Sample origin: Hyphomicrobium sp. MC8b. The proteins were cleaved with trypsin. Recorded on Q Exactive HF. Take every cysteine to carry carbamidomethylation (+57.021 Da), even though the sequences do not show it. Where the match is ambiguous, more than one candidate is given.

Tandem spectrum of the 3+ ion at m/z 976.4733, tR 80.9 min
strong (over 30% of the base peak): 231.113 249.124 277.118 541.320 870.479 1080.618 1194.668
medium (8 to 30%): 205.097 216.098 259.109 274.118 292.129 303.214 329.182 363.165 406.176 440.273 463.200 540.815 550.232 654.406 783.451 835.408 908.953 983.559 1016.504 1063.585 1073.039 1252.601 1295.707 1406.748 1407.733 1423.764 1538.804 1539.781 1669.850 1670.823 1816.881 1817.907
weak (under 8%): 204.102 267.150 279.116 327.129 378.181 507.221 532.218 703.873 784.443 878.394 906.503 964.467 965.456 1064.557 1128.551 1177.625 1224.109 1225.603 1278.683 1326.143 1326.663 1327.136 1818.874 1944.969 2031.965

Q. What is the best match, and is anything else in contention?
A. EFFGSSQLSQFMDQTNPLSEITHKR (0.99)

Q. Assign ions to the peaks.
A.
303.214 → y2
440.273 → y3
541.320 → y4
654.406 → y5
783.451 → y6
870.479 → y7
983.559 → y8
1080.618 → y9
540.815 → y9++
1194.668 → y10
1295.707 → y11
1423.764 → y12
1538.804 → y13
1669.850 → y14
835.408 → y14++
1816.881 → y15
908.953 → y15++
1944.969 → y16
2031.965 → y17
1016.504 → y17++
1073.039 → y18++
1224.109 → y21++
1252.601 → y22++
1326.143 → y23++
277.118 → b2
1063.585 → y9-NH3
1177.625 → y10-NH3
1278.683 → y11-NH3
1406.748 → y12-NH3
703.873 → y12-NH3++
964.467 → y16-NH3++
1128.551 → y19-NH3++
259.109 → b2-H2O
406.176 → b3-H2O
463.200 → b4-H2O
550.232 → b5-H2O
878.394 → b8-H2O
965.456 → b9-H2O
249.124 → a2
205.097 → internal FG
216.098 → internal SQ
274.118 → internal FGS-H2O
279.116 → internal FM
292.129 → internal FGS
329.182 → internal SQL
363.165 → internal SQF

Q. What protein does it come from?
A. DNA-directed RNA polymerase subunit beta (rpoB, A0A1I7NCW8, Hyphomicrobium facile), residues 513 to 537 (other genes whose proteins hold it: 1).

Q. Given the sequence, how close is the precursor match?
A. The theoretical value, m/z 976.4713, yields a relative error of +2.1 ppm.